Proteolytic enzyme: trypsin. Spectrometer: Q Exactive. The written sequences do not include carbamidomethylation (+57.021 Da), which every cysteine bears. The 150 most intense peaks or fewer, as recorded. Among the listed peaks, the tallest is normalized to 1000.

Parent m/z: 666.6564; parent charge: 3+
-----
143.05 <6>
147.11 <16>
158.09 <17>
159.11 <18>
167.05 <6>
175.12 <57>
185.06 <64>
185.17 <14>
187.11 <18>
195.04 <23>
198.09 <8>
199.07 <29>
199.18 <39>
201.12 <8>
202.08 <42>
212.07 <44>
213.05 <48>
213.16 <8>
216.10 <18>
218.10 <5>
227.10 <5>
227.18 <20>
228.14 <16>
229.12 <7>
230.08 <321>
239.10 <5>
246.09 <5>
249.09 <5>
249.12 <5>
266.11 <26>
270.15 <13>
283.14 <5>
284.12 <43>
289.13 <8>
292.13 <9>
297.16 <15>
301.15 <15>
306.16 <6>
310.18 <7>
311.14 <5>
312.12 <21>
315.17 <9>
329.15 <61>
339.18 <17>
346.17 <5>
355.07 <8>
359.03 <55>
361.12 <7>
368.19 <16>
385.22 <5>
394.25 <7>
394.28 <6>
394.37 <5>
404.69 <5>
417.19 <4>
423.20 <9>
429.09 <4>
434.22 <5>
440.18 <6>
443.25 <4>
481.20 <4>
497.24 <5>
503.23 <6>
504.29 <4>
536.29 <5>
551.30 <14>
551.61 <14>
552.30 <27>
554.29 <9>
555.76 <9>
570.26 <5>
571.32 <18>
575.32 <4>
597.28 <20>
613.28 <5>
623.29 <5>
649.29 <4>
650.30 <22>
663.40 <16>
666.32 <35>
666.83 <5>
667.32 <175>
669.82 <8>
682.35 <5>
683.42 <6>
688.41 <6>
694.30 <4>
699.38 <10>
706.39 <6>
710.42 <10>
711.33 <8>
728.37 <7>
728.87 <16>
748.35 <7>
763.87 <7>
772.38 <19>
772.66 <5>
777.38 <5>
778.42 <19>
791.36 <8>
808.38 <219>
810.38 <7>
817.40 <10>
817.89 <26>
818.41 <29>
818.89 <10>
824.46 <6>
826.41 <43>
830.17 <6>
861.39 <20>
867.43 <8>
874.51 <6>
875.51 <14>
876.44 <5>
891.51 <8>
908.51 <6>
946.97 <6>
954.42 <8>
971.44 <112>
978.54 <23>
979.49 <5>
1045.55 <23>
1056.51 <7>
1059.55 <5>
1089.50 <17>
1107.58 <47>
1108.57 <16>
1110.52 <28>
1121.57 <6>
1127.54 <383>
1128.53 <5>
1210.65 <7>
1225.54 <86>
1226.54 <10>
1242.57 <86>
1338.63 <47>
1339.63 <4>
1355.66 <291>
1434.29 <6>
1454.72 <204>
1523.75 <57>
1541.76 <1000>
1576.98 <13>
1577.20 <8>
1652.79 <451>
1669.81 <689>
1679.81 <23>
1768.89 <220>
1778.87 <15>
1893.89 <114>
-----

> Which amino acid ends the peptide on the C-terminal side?
R, that is, arginine.

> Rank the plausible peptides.
DNVQSVIDRYPNYQMR
Assignment confidence: very high

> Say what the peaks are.
mz,ion
1541.76,y12
1669.81,y13
1652.79,y13-NH3
1127.54,y8
230.08,b2
1355.66,y10
1768.89,y14
808.38,y6
1454.72,y11
971.44,y7
1225.54,y9-NH3
1242.57,y9
329.15,b3
175.12,y1
1523.75,y12-H2O
213.05,b2-NH3
1338.63,y10-NH3
212.07,b2-H2O
826.41,y13-H2O²⁺
202.08,a2
1110.52,y8-NH3
312.12,b3-NH3
597.28,y4
216.10,int. QS
159.11,int. SV-CO
187.11,int. SV
158.09,y1-NH3
228.14,int. VQ
297.16,int. VQS-H2O
301.15,a3
185.17,int. VI-CO
1226.54,y9-NH3 13C
555.76,y8-NH3²⁺
315.17,int. VQS
292.13,int. YQ
711.33,y5
791.36,y6-NH3
669.82,y10-NH3²⁺
289.13,y2-NH3
198.09,int. QS-H2O
213.16,int. VI
954.42,y7-NH3
201.12,int. ID-CO
229.12,int. ID
440.18,b4-NH3
306.16,y2
503.23,int. PNYQ
311.14,b3-H2O
404.69,y6²⁺
613.28,y9-NH3²⁺
434.22,y3
385.22,int. IDR
694.30,y5-NH3
417.19,y3-NH3
1339.63,y10-NH3 13C

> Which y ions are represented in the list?
y1, y2, y3, y4, y5, y6, y7, y8, y9, y10, y11, y12, y13 and y14.

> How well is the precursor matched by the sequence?
That is an error of +2.4 ppm, since the calculated m/z is 666.6548.